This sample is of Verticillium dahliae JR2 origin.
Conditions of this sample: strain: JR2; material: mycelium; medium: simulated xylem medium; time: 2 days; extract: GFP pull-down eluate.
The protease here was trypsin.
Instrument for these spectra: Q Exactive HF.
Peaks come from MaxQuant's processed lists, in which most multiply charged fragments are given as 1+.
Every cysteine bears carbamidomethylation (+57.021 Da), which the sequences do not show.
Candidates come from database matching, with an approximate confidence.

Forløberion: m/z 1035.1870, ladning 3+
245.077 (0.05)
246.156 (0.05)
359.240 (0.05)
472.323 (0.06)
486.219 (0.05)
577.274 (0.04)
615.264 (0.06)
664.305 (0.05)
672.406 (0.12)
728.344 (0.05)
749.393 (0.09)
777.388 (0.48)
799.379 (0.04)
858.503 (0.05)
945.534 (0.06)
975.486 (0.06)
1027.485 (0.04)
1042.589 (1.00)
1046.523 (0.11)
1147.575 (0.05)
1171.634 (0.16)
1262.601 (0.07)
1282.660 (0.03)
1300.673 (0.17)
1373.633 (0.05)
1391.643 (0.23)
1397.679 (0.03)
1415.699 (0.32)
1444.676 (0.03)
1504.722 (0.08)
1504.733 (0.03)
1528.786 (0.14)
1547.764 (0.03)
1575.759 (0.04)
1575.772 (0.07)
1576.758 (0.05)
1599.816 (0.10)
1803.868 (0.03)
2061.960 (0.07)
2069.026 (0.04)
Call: DRFSASLPTATDELALDEEPSSVAELLAR
Probability correct: 99%
Error: +1.1 ppm | Share of listed intensity explained: 92% | Order not fixed by the main ion series: D1-A5, P8-T9, S22-V23, A24-E25, A28-R29
Assignments:
245.077 DE internal
246.156 y_2
359.240 y_3
472.323 y_4
486.219 PTATD internal
577.274 b_5
615.264 PTATDE internal
664.305 b_6
672.406 y_6
749.393 a_7
777.388 b_7
858.503 y_8
945.534 y_9
975.486 b_9
1042.589 y_10
1046.523 b_10
1147.575 b_11
1171.634 y_11
1262.601 b_12
1282.660 y_12-H2O
1300.673 y_12
1373.633 b_13-H2O
1391.643 b_13
1397.679 y_13-H2O
1415.699 y_13
1504.733 b_14
1528.786 y_14
1547.764 a_15
1575.759 b_15
1576.758 b_15 M+1
1599.816 y_15
1803.868 b_17
2061.960 b_19